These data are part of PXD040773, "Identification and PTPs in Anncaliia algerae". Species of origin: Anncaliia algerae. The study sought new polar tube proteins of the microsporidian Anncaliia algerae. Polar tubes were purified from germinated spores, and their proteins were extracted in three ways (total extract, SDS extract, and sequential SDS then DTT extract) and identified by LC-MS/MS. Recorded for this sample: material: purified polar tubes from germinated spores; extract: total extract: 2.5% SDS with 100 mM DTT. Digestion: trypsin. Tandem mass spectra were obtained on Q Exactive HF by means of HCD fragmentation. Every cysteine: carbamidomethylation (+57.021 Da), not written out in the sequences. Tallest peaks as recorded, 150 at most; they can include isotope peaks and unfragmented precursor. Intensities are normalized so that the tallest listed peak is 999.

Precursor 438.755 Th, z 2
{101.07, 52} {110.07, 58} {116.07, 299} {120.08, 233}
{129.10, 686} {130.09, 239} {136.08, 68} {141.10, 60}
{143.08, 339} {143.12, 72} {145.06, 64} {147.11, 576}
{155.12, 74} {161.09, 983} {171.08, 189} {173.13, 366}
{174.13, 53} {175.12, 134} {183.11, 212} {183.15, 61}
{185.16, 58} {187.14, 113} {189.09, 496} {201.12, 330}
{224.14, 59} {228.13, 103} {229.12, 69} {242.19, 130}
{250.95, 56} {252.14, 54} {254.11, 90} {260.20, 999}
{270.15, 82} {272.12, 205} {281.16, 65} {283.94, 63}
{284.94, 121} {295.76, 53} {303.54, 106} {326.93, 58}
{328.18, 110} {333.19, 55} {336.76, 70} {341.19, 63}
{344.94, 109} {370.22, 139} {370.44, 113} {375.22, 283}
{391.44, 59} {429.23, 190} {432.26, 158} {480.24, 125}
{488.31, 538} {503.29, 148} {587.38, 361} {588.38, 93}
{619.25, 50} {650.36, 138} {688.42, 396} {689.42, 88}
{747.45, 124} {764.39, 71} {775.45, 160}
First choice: TSTVLDLK
Estimated confidence: 99%
Mods: none; Molecular formula: C38H69N9O14; Cleavages seen: 7 of 7; Source protein: 60S ribosomal protein L6 (H312_01443, A0A059F2H5); Protein positions: 106-113; Taxon: Anncaliia algerae; Observed mass: 875.495 Da; Residues the ladder does not order: none
Assignments: 129.10 is y1-H2O | 130.09 is y1-NH3 | 147.11 is y1 | 161.09 is a2 | 171.08 is b2-H2O | 173.13 is int(TV-CO) | 183.11 is int(TV-H2O) | 189.09 is b2 | 201.12 is int(TV) | 229.12 is int(LD) | 242.19 is y2-H2O | 260.20 is y2 | 272.12 is b3-H2O | 328.18 is int(VLD) | 375.22 is y3 | 429.23 is int(TVLD) | 488.31 is y4 | 587.38 is y5 | 688.42 is y6 | 689.42 is y6 M+1 | 775.45 is y7